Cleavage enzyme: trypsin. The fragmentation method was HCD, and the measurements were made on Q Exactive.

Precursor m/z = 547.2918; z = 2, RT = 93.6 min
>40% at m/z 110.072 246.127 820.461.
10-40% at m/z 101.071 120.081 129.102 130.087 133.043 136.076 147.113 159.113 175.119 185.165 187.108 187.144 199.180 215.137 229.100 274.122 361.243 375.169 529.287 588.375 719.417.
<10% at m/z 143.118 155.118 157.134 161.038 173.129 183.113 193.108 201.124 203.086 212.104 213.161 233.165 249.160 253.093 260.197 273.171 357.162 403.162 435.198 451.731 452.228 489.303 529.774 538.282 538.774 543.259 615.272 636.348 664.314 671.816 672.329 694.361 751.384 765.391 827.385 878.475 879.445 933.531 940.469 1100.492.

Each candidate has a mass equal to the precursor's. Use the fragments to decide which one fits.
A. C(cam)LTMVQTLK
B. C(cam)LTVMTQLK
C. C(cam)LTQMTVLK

A, C(cam)LTMVQTLK. The b and y ions that match come to 10 for A, 8 for B and 7 for C.

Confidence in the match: 0.99
Fragment matches:
immonium Q 101.071
y1-H2O+ 129.102
y1-NH3+ 130.087
a1+ 133.043
y1+ 147.113
LT-CO internal 187.144
LT internal 215.137
a2+ 246.127
y2+ 260.197
b2+ 274.122
b3-H2O+ 357.162
y3+ 361.243
b3+ 375.169
y4+ 489.303
parent-H2O++ 538.282
parent-NH3++ 538.774
y5+ 588.375
y6+ 719.417
y7+ 820.461
y8+ 933.531